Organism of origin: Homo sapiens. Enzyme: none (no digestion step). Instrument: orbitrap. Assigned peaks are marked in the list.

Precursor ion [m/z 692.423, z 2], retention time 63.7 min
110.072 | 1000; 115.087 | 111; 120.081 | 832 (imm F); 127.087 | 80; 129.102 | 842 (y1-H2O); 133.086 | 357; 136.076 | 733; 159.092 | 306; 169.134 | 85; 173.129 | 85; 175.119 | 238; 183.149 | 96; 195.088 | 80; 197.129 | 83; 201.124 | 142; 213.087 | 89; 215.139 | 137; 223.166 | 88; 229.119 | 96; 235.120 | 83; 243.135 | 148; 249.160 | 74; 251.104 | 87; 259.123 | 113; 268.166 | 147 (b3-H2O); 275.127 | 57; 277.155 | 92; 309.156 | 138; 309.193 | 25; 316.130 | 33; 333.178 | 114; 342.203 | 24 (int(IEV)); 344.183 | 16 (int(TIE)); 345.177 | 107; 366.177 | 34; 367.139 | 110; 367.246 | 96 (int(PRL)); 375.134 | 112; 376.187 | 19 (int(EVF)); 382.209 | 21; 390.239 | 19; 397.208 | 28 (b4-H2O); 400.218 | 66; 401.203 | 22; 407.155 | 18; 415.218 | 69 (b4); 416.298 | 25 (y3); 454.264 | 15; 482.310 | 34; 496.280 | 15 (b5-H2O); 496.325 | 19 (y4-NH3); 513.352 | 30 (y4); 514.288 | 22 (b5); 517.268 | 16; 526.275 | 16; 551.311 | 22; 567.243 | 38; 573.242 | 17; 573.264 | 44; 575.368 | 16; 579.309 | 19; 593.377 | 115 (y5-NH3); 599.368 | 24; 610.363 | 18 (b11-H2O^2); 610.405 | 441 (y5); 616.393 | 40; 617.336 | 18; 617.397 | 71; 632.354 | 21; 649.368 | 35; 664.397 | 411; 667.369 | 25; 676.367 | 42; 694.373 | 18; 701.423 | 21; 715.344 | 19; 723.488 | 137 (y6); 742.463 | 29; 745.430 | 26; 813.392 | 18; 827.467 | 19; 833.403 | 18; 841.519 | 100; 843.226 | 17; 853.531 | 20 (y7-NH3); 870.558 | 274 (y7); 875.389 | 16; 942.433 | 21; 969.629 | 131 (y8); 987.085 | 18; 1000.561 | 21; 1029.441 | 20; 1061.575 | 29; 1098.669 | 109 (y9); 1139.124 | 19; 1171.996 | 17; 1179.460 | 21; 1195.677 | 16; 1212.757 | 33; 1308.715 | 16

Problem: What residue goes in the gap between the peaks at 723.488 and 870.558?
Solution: Measured gap 147.070 versus residue mass 147.068: a match to phenylalanine (F).

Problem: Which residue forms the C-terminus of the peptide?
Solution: K (lysine).

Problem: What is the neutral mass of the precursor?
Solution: It is 1382.831 Da, since (m/z − 1.00728) × 2 gives that value.

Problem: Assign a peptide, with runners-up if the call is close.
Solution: ATIEVFLPPRLK
Assignment confidence: 0.99

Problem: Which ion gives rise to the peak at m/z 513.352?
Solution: The peak at m/z 513.352 is y4: the last 4 residues (PRLK), charge 1+.

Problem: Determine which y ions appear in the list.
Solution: y3, y4, y5, y6, y7, y8 and y9.

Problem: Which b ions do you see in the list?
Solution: b4 and b5.